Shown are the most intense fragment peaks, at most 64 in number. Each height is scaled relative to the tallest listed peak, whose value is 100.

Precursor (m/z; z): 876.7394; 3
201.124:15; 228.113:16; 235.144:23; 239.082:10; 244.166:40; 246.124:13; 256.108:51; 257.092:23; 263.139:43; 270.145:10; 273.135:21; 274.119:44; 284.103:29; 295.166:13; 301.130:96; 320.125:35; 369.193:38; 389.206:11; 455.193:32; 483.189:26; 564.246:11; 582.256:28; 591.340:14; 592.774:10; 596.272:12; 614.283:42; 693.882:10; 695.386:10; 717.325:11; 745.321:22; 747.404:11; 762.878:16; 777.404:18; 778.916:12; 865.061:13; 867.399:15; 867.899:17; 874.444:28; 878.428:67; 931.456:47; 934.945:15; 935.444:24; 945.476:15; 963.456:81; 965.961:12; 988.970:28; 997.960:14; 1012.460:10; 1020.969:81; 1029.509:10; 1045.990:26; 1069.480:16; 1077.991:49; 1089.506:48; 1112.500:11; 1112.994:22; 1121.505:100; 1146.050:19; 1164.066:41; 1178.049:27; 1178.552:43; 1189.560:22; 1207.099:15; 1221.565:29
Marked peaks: 591.340 y4; 777.404 y6 +AD; 389.206 y6^2; 592.774 y9^2 +YED; 762.878 y12^2 +NLL; 934.945 y15^2 +NTE; 963.456 y16^2 +G; 1020.969 y17^2 +N[Deamidated]; 1077.991 y18^2 +N; 1121.505 y19^2 +S; 1178.049 y20^2 +L; 1221.565 y21^2 +S; 274.119 b2 +WS; 931.456 y16-CH4SO^2; 988.970 y17-CH4SO^2; 1012.460 y17-NH3^2; 1045.990 y18-CH4SO^2; 1069.480 y18-NH3^2; 1089.506 y19-CH4SO^2; 1112.500 y19-H2O^2; 1112.994 y19-NH3^2; 1146.050 y20-CH4SO^2; 1189.560 y21-CH4SO^2; 256.108 b2-H2O; 369.193 b3-H2O; 246.124 a2; 935.444 y15^2+i; 1178.552 y20^2+i
Candidate: WSLSNN[Deamidated]GNTENLLYEDADM[Oxidation]LRR (0.98)
Formula: C110H170N32O41S | Theoretical neutral mass: 2627.1922 Da | Error: +1.6 ppm | Share of listed intensity explained: 52% | Cleavages seen: 11 of 21 | Protein match: Nuclear pore complex protein Nup133 (Nup133, Q9VCW3) | Organism: Drosophila melanogaster | Observed mass: 2627.196 Da | Residues the ladder does not order: N8-E10, N11-L13, Y14-D16, A17-D18, M19-R22

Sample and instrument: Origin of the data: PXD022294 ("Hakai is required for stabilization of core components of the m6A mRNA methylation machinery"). The sample was taken from Drosophila melanogaster. Sample conditions: strain: S2R+; material: cells; genotype: control knockdown (lacZ dsRNA). Enzymatic digestion was performed using trypsin. Which instrument and fragmentation? Q Exactive Plus and HCD.